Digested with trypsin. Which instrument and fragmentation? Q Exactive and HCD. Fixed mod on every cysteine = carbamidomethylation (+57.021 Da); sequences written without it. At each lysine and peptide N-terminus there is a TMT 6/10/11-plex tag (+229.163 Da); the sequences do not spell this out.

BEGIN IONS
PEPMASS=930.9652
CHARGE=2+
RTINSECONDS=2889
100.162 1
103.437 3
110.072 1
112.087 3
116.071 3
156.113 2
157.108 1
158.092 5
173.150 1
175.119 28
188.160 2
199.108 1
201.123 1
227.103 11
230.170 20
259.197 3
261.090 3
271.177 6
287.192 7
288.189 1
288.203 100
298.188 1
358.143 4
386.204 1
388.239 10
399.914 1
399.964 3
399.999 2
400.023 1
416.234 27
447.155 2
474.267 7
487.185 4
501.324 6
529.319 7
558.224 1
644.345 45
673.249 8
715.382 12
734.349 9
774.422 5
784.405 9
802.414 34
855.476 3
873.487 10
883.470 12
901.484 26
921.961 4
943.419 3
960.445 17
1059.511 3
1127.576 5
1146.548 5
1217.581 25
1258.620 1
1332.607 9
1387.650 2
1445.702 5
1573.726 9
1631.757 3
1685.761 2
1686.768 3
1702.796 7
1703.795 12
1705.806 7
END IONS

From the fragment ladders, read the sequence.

Neutral precursor mass: 1859.916 Da, from m/z 930.9652 at charge 2+.

y series read C-terminus first; origin at water plus a proton (19.018):
y1 175.119: +156.101 = R
y2 288.203: +113.084 = L/I
y(n) 474.267: +186.064 = maybe W, or A + D, or E + G; order not shown
y(n) 734.349: +260.082 = maybe E + M; order not shown
y(n) 960.445: +226.096 = maybe E + P; order not shown
y(n) 1059.511: +99.066 = V
y(n) 1146.548: +87.037 = S
y(n) 1217.581: +71.033 = A
y(n) 1332.607: +115.026 = D
y(n) 1445.702: +113.095 = L/I
Spacing between the final y ion and MH+: 415.22 = maybe A + D, or E + G, after taking off the terminal +229.16; order not shown

b ladder as read from the N-terminus, with a proton (1.007) as the base:
b1 287.192: +286.185 = G with the terminal +229.16
b2 416.234: +129.042 = E
b3 529.319: +113.085 = L/I
b4 644.345: +115.026 = D
b5 715.382: +71.037 = A
b6 802.414: +87.032 = S
b7 901.484: +99.070 = V
b9 1127.576: +226.092 = maybe E + P; order not shown
b10 1258.620: +131.044 = M
b11 1387.650: +129.030 = E
b(n) 1573.726: +186.076 = maybe W, or A + D, or E + G; order not shown
Remaining mass between the last b ion and MH+ - H2O: 269.19 = maybe L/I + R; order not shown

These steps get as far as GELDASV[gap 226.092]ME[gap 186.076]LR, leaving the gaps open. Read L as L or I.

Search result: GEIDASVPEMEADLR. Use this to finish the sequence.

226.092: PE, 226.095 by calculation
186.076: AD, 186.064 by calculation
The whole peptide comes to 1859.914 Da, against 1859.916 measured.

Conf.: 99%
Marked peaks: 112.087 Imm-R-NH3 | 157.108 y1-H2O | 158.092 y1-NH3 | 175.119 y1 | 199.108 PE-CO internal | 227.103 PE internal | 230.170 whole tag | 259.197 a1 | 261.090 EM internal | 271.177 y2-NH3 | 287.192 b1 | 288.203 y2 | 358.143 PEM internal | 386.204 y3-NH3 | 388.239 a2 | 416.234 b2 | 447.155 MEAD internal | 474.267 y4 | 487.185 PEME internal | 501.324 a3 | 529.319 b3 | 558.224 PEMEA internal | 644.345 b4 | 673.249 PEMEAD internal | 715.382 b5 | 734.349 y6 | 774.422 a6 | 784.405 b6-H2O | 802.414 b6 | 873.487 a7 | 883.470 b7-H2O | 901.484 b7 | 921.961 p-H2O 2+ | 943.419 y8-NH3 | 960.445 y8 | 1059.511 y9 | 1127.576 b9 | 1146.548 y10 | 1217.581 y11 | 1258.620 b10 | 1332.607 y12 | 1387.650 b11 | 1445.702 y13 | 1573.726 b13